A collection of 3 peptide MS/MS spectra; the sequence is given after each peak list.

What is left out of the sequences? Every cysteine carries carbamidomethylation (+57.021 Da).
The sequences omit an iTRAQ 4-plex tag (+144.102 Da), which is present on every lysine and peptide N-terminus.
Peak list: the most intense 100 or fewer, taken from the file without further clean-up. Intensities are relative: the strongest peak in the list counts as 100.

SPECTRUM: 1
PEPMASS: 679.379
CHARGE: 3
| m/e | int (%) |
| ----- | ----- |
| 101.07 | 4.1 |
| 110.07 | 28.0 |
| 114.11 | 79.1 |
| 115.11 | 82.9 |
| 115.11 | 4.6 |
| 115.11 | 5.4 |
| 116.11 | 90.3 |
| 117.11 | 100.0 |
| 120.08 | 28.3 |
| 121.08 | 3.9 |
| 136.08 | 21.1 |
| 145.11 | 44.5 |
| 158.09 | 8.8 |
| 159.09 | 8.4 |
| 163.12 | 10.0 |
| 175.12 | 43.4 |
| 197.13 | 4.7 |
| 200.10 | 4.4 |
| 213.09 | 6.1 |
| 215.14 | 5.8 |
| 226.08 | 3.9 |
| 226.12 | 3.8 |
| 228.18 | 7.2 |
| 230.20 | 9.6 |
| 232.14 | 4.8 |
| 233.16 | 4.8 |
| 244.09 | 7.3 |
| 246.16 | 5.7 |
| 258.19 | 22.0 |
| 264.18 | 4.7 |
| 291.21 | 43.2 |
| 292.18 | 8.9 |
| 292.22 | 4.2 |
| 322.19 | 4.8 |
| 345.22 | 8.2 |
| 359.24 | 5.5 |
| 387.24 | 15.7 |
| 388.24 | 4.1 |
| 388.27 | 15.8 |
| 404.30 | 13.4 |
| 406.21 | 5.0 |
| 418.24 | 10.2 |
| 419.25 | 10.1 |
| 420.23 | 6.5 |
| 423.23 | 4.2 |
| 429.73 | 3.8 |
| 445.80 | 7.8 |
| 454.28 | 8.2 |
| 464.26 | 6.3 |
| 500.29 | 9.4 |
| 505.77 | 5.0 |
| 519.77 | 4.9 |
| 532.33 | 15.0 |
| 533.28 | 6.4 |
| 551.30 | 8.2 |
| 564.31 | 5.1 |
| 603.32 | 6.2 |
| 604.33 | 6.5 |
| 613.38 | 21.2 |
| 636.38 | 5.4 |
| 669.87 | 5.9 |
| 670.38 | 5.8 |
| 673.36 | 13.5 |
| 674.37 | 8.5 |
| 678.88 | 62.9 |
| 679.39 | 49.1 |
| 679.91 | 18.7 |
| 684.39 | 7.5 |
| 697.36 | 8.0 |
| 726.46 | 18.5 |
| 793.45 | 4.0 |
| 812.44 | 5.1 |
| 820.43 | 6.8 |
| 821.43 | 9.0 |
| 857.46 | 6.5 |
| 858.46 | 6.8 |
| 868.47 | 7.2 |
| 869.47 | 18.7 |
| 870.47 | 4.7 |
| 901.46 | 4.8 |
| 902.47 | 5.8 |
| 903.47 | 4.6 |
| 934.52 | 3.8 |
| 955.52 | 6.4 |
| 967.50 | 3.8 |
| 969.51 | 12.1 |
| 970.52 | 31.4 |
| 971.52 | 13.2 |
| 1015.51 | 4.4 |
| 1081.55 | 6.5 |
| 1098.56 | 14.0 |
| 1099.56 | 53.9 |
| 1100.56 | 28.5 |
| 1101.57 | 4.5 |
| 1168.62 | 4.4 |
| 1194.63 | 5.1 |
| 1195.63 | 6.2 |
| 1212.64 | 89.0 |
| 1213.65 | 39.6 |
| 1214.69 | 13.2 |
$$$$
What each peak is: 291.21 y1 +K, 454.28 y2 +Y, 697.36 y4 +EN, 500.29 b3 +QVQ, 613.38 b4 +L, 726.46 b5 +L, 551.30 y3-NH3, 101.07 Imm-Q, 136.08 Imm-Y, 145.11 cleaved tag, 114.11 reporter, 115.11 reporter, 115.11 reporter, 115.11 reporter, 116.11 reporter, 117.11 reporter, 292.22 y1 M+1
Proposed peptide: QVQLLISAQDVENYK
Chance of being right: 0.90
Modifications: only the fixed ones; Chemical formula: C85[13C]6H150N22[15N]2O28; Observed mass: 2035.115 Da

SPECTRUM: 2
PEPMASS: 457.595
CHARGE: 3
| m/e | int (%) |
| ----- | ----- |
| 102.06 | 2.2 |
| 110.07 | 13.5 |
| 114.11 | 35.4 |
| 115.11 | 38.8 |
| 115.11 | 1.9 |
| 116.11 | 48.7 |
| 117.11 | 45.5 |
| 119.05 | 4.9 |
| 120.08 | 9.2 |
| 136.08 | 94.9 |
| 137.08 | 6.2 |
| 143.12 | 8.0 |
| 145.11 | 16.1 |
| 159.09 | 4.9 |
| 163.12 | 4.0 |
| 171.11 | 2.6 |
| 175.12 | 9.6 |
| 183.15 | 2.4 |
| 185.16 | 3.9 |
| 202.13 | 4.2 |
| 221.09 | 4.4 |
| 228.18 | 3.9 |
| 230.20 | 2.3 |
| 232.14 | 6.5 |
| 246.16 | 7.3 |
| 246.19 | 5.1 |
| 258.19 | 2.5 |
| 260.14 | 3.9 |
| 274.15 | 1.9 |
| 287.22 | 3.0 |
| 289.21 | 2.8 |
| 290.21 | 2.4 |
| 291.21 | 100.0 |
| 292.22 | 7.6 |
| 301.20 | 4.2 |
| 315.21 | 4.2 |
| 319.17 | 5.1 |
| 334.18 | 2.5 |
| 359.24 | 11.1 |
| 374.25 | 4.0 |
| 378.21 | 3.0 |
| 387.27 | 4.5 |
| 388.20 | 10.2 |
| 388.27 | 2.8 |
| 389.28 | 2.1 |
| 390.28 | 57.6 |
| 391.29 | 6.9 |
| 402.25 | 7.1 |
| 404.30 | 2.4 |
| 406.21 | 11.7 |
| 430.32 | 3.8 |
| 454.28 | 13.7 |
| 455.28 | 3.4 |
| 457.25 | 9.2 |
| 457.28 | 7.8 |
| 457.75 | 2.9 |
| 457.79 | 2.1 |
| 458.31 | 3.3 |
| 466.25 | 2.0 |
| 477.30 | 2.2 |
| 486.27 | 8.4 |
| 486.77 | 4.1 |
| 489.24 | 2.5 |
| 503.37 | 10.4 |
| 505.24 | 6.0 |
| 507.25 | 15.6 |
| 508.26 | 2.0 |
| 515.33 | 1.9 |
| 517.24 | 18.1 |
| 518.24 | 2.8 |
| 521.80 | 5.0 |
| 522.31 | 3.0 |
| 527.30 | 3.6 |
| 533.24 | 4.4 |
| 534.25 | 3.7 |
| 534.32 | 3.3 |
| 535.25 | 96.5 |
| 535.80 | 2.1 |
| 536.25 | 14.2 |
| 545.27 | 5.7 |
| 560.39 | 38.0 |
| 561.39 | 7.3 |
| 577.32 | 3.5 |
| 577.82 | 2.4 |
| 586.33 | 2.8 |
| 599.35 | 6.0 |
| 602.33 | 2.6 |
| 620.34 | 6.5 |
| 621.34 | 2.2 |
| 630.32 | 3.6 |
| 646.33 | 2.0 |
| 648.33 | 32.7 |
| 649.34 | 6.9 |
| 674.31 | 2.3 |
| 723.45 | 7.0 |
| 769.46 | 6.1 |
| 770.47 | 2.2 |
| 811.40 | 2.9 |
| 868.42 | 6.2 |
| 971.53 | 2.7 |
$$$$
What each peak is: 291.21 y1 +K, 390.28 y2 +V, 503.37 y3 +L, 560.39 y4 +G, 723.45 y5 +Y, 232.14 b1 +S, 319.17 b2 +S, 406.21 b3 +S, 535.25 b4 +E, 648.33 b5 +I, 811.40 b6 +Y, 868.42 b7 +G, 388.20 b3-H2O, 517.24 b4-H2O, 630.32 b5-H2O, 378.21 a3, 507.25 a4, 620.34 a5, 143.12 int. GL-CO, 171.11 int. GL, 221.09 int. YG, 334.18 int. IYG, 102.06 Imm-E, 136.08 Imm-Y, 145.11 cleaved tag, 114.11 reporter, 115.11 reporter, 115.11 reporter, 116.11 reporter, 117.11 reporter, 137.08 Imm-Y M+1, 292.22 y1 M+1, 391.29 y2 M+1, 508.26 a4 M+1, 518.24 b4-H2O M+1, 536.25 b4 M+1, 561.39 y4 M+1, 621.34 a5 M+1, 649.34 b5 M+1
Proposed peptide: SSSEIYGLVK
Chance of being right: 0.99
Modifications: only the fixed ones; Chemical formula: C56[13C]6H103N13[15N]2O19; Observed mass: 1369.763 Da

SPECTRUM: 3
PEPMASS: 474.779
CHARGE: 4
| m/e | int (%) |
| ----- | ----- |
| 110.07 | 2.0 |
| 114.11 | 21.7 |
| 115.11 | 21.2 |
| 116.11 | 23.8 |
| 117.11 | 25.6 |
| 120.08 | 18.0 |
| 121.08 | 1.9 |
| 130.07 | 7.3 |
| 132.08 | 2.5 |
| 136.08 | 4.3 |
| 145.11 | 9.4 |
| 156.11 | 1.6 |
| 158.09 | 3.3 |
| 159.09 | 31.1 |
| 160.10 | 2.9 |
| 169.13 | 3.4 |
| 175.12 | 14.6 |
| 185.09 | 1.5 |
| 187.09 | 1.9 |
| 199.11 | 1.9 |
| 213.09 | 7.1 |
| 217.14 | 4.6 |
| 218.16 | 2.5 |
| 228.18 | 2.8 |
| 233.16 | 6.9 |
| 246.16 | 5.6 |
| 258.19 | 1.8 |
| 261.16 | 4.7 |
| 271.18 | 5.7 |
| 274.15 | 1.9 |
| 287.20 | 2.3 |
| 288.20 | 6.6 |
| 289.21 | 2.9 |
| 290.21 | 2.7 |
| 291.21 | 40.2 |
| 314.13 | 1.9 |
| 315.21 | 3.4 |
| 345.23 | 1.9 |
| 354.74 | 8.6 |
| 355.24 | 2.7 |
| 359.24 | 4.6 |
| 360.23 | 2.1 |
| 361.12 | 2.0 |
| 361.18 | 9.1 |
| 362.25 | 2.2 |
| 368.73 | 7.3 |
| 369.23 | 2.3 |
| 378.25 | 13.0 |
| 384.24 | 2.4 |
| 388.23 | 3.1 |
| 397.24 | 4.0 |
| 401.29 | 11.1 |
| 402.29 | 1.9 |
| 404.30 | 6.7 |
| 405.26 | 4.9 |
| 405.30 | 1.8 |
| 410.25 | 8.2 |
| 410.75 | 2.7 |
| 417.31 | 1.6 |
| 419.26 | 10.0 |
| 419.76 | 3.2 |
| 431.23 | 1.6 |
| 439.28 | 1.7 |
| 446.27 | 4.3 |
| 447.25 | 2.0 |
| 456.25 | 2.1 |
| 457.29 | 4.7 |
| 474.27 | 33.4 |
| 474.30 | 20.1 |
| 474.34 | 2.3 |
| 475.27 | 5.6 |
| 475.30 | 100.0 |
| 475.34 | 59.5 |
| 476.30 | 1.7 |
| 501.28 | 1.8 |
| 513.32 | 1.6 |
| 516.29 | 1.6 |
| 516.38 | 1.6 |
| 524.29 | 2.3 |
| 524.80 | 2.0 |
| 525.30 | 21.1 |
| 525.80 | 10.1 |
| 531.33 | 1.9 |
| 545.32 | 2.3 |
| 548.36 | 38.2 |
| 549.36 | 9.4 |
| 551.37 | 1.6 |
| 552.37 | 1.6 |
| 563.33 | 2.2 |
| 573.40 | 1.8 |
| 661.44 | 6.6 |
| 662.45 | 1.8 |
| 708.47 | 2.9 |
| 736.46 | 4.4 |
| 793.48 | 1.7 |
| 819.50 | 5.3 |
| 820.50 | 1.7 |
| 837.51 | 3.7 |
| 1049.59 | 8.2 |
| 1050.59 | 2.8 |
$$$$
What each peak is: 175.12 y1 +R, 288.20 y2 +L, 401.29 y3 +L, 548.36 y4 +F, 661.44 y5 +I, 417.31 b1 +K, 516.38 b2 +V, 573.40 b3 +G, 287.20 b3^2+, 736.46 b4 +Y, 368.73 b4^2+, 837.51 b5 +T, 419.26 b5^2+, 1049.59 b7 +PD, 525.30 b7^2+, 158.09 y1-NH3, 271.18 y2-NH3, 531.33 y4-NH3, 819.50 b5-H2O, 410.25 b5-H2O^2+, 516.29 b7-H2O^2+, 708.47 a4, 185.09 int. PD-CO, 199.11 int. TP, 213.09 int. PD, 233.16 int. IF-CO, 261.16 int. IF, 314.13 int. TPD, 120.08 Imm-F, 136.08 Imm-Y, 159.09 Imm-W, 145.11 cleaved tag, 114.11 reporter, 115.11 reporter, 116.11 reporter, 117.11 reporter, 121.08 Imm-F M+1, 160.10 Imm-W M+1, 289.21 y2 M+1, 369.23 b4^2+ M+1, 402.29 y3 M+1, 410.75 b5-H2O^2+ M+1, 419.76 b5^2+ M+1, 525.80 b7^2+ M+1, 549.36 y4 M+1, 662.45 y5 M+1, 820.50 b5-H2O M+1, 1050.59 b7 M+1
Proposed peptide: KVGYTPDWIFLLR
Chance of being right: 0.99
Modifications: only the fixed ones; Chemical formula: C87[13C]6H142N20[15N]2O20; Observed mass: 1895.087 Da

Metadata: Origin (species): Mus musculus. Sample conditions: material: sperm; itraq mix: Cmtm4 knockout and wild type. The proteins underwent trypsin digestion. MS instrument: Q Exactive.